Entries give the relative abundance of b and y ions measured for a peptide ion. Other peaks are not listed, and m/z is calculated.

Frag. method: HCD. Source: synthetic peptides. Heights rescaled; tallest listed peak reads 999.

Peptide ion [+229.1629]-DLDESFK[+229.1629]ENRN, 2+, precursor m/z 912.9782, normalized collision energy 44
<peaks>
133.061 (20) "y1"
289.162 (190) "y2"
345.197 (999) "b1"
403.205 (150) "y3"
458.281 (120) "b2"
532.247 (40) "y4"
573.308 (559) "b3"
702.351 (160) "b4"
789.383 (120) "b5"
936.451 (40) "b6"
1252.648 (30) "y8"
</peaks>

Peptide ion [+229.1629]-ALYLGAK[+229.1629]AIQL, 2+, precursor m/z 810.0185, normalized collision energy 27
<peaks>
260.160 (50) "y2"
301.207 (210) "b1"
373.245 (20) "y3"
414.291 (250) "b2"
577.355 (190) "b3"
588.381 (200) "b7²⁺"
623.900 (310) "b8²⁺"
680.442 (999) "b9²⁺"
690.439 (210) "b4"
744.471 (729) "b10²⁺"
747.460 (40) "b5"
818.497 (40) "b6"
929.598 (130) "y7"
1042.682 (70) "y8"
1205.745 (60) "y9"
1246.792 (10) "b8"
1318.830 (40) "y10"
1359.876 (10) "b9"
</peaks>

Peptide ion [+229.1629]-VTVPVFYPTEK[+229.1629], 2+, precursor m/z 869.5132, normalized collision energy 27
<peaks>
329.239 (270) "b1"
376.276 (120) "y1"
430.286 (240) "b2"
505.318 (30) "y2"
529.355 (999) "b3"
605.339 (50) "y8²⁺"
626.407 (10) "b4"
654.874 (20) "y9²⁺"
703.419 (300) "y4"
725.476 (80) "b5"
866.482 (110) "y5"
872.544 (90) "b6"
1013.551 (70) "y6"
1035.608 (100) "b7"
1112.619 (10) "y7"
1209.672 (500) "y8"
1308.740 (30) "y9"
1362.751 (20) "b10"
1409.788 (70) "y10"
</peaks>

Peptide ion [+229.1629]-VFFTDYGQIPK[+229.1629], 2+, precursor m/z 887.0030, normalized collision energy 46
<peaks>
329.239 (999) "b1"
376.276 (340) "y1"
473.328 (959) "y2"
476.307 (619) "b2"
586.413 (40) "y3"
623.375 (230) "b3"
724.423 (90) "b4"
771.493 (10) "y5"
839.450 (549) "b5"
1002.513 (60) "b6"
1059.535 (90) "b7"
1187.593 (30) "b8"
</peaks>

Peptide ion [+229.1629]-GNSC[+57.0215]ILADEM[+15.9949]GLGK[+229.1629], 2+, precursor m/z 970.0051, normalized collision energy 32
<peaks>
287.192 (140) "b1"
376.276 (330) "y1"
401.235 (230) "b2"
433.297 (649) "y2"
488.267 (200) "b3"
546.381 (160) "y3"
603.403 (440) "y4"
648.297 (599) "b4"
750.438 (100) "y5"
761.381 (659) "b5"
874.465 (709) "b6"
879.481 (330) "y6"
945.503 (400) "b7"
994.508 (120) "y7"
1060.529 (999) "b8"
1065.545 (160) "y8"
1178.629 (150) "y9"
1189.572 (330) "b9"
1291.713 (30) "y10"
1336.607 (40) "b10"
1393.629 (40) "b11"
1451.744 (30) "y11"
1506.713 (40) "b12"
1538.776 (30) "y12"
1563.734 (30) "b13"
</peaks>

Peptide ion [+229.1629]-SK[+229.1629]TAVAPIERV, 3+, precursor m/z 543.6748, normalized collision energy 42
<peaks>
118.086 (50) "y1"
274.187 (180) "y2"
307.187 (20) "y5²⁺"
317.202 (60) "b1"
337.734 (50) "b2²⁺"
388.258 (130) "b3²⁺"
403.230 (30) "y3"
423.776 (450) "b4²⁺"
473.310 (519) "b5²⁺"
508.829 (999) "b6²⁺"
516.314 (10) "y4"
557.355 (110) "b7²⁺"
613.367 (150) "y5"
613.897 (110) "b8²⁺"
656.911 (40) "y10²⁺"
678.419 (140) "b9²⁺"
684.404 (180) "y6"
756.469 (30) "b10²⁺"
783.472 (70) "y7"
846.545 (20) "b4"
854.509 (50) "y8"
945.613 (40) "b5"
955.557 (50) "y9"
1016.650 (40) "b6"
</peaks>

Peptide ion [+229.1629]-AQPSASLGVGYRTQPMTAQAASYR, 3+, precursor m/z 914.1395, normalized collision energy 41
<peaks>
175.119 (669) "y1"
301.207 (999) "b1"
338.182 (160) "y2"
425.214 (120) "y3"
429.266 (969) "b2"
496.251 (120) "y4"
567.289 (140) "y5"
613.351 (110) "b4"
684.388 (220) "b5"
695.347 (80) "y6"
766.384 (170) "y7"
771.420 (270) "b6"
823.447 (180) "b14²⁺"
867.432 (120) "y8"
884.504 (100) "b7"
928.957 (60) "y17²⁺"
937.493 (50) "b16²⁺"
941.525 (270) "b8"
988.017 (80) "b17²⁺"
998.472 (50) "y9"
1023.536 (50) "b18²⁺"
1040.594 (80) "b9"
1087.565 (70) "b19²⁺"
1095.525 (370) "y10"
1108.050 (70) "y21²⁺"
1156.576 (250) "y22²⁺"
1220.605 (60) "y23²⁺"
1223.584 (70) "y11"
1324.631 (70) "y12"
</peaks>

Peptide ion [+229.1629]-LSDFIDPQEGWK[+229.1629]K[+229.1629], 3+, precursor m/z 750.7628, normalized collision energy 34
<peaks>
343.254 (80) "b1"
367.270 (10) "y2²⁺"
376.276 (60) "y1"
430.286 (20) "b2"
460.310 (20) "y3²⁺"
488.821 (120) "y4²⁺"
545.313 (170) "b3"
553.342 (30) "y5²⁺"
617.371 (10) "y6²⁺"
665.898 (999) "y7²⁺"
692.382 (70) "b4"
723.411 (30) "y8²⁺"
733.534 (20) "y2"
805.466 (40) "b5"
853.488 (30) "y10²⁺"
920.493 (330) "b6"
954.517 (20) "y12²⁺"
976.634 (20) "y4"
</peaks>

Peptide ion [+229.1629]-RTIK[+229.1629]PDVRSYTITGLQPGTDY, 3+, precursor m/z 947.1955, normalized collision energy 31
<peaks>
182.081 (60) "y1"
297.108 (70) "y2"
386.271 (20) "b1"
398.156 (30) "y3"
455.177 (30) "y4"
479.334 (20) "b4²⁺"
552.230 (999) "y5"
585.374 (330) "b6²⁺"
680.289 (30) "y6"
888.530 (10) "b11²⁺"
945.072 (20) "b12²⁺"
995.596 (10) "b13²⁺"
1024.107 (50) "b14²⁺"
1080.649 (150) "b15²⁺"
1120.592 (60) "y18²⁺"
1144.678 (549) "b16²⁺"
1169.741 (130) "b6"
</peaks>

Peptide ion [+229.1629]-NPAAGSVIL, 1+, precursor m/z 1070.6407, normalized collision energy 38
<peaks>
245.186 (10) "y2"
344.213 (999) "b1"
441.266 (230) "b2"
512.303 (460) "b3"
583.340 (260) "b4"
640.362 (240) "b5"
727.394 (450) "b6"
826.462 (150) "b7"
939.546 (60) "b8"
</peaks>

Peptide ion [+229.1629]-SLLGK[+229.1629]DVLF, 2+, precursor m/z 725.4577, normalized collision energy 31
<peaks>
317.202 (90) "b1"
430.286 (100) "b2"
479.328 (60) "b5²⁺"
536.842 (999) "b6²⁺"
543.370 (110) "b3"
586.376 (519) "b7²⁺"
600.392 (20) "b4"
642.918 (659) "b8²⁺"
850.524 (10) "y5"
907.545 (90) "y6"
1020.629 (70) "y7"
1072.677 (10) "b6"
1133.713 (40) "y8"
</peaks>

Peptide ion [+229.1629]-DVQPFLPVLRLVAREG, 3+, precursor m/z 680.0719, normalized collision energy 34
<peaks>
205.082 (10) "y2"
345.197 (320) "b1"
361.183 (30) "y3"
400.741 (20) "y7²⁺"
432.220 (50) "y4"
444.266 (190) "b2"
457.283 (30) "y8²⁺"
531.289 (60) "y5"
555.343 (120) "y10²⁺"
572.324 (999) "b3"
611.885 (40) "y11²⁺"
644.373 (150) "y6"
669.377 (20) "b4"
697.922 (110) "b10²⁺"
733.946 (420) "y13²⁺"
754.464 (20) "b11²⁺"
797.975 (140) "y14²⁺"
803.998 (50) "b12²⁺"
816.445 (320) "b5"
839.516 (50) "b13²⁺"
847.509 (390) "y15²⁺"
929.529 (190) "b6"
1109.679 (40) "y10"
1466.884 (10) "y13"
</peaks>